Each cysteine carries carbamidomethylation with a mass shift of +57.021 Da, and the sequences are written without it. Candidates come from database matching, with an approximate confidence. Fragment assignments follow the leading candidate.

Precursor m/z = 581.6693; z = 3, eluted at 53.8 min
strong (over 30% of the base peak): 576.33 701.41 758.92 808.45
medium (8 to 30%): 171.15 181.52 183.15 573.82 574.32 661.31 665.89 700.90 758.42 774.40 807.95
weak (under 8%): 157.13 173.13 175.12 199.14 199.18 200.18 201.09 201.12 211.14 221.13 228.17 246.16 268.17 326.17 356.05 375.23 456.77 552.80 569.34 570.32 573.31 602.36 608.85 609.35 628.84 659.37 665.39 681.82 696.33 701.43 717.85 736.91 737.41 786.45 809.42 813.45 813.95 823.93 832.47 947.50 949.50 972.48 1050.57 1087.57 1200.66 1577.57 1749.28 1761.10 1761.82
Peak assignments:
- y1, 175.12
- a2, 200.18
- b2-NH3, 211.14
- b2, 228.17
- b3-NH3, 326.17
- y3, 375.23
- y5, 602.36
- y10++, 608.85
- y11++, 665.39
- y12++, 700.90
- y6, 701.43
- y13++, 758.42
- y14++, 807.95
- y7, 832.47
- y8, 947.50
First choice: KVDALLRDMVNITVR (very likely, 90%)
Modified residues: none
Monoisotopic mass: 1741.9873 Da
Precursor error: -0.7 ppm
Explained intensity: 14%
Bonds covered: 11 of 14
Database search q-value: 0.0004
From protein: Dynein gamma chain, flagellar outer arm (ODA2, Q39575)
Position in protein: 1700-1714
Measured neutral mass: 1741.986 Da

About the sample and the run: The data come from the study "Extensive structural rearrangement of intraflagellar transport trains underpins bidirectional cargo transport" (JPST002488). Sampled organism(s): Chlamydomonas reinhardtii. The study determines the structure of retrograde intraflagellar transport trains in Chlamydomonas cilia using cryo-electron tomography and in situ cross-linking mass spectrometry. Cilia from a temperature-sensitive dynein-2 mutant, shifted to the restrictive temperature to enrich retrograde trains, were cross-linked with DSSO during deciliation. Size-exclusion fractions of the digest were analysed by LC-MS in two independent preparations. Digestion: trypsin. MS used: Orbitrap Eclipse.